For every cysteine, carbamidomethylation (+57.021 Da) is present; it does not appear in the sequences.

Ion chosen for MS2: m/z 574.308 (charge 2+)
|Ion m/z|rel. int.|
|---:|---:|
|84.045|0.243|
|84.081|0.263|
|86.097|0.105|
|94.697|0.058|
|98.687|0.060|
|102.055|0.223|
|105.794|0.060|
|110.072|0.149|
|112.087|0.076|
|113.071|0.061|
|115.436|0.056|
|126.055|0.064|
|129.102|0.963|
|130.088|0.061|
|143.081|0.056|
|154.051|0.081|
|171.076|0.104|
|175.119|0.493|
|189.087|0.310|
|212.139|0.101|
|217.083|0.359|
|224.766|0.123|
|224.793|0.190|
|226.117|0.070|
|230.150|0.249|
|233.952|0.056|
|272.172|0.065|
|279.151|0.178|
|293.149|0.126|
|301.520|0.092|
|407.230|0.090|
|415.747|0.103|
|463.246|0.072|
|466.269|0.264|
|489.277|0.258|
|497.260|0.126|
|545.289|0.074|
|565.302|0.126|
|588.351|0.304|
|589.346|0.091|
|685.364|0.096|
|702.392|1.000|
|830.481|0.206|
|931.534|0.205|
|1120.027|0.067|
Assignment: SETKNVNSLR (near certain, 99%)
Modified residues: none
Chemical formula: C46H82N16O18
Calculated mass: 1146.5993 Da
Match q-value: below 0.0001
Taxon: Streptomyces peucetius
Residues whose order the peaks leave open: S1-E2, N7-L9
Annotated peaks: immonium E-H2O (84.045); immonium K-NH3 (84.081); immonium L/I (86.097); immonium E (102.055); immonium R-NH3 (112.087); y1 (175.119); a2 (189.087); internal TK-H2O (212.139); b2 (217.083); internal TK (230.150); y7-NH3^2 (407.230); y7^2 (415.747); y8^2 (466.269); y4 (489.277); parent-H2O^2 (565.302); y5 (588.351); y6-NH3 (685.364); y6 (702.392); y7 (830.481); y8 (931.534)

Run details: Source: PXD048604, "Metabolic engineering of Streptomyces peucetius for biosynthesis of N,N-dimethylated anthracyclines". Organism(s): Streptomyces peucetius subsp. caesius. The protease used was trypsin. Fragment spectra were generated by HCD and measured on Q Exactive HF.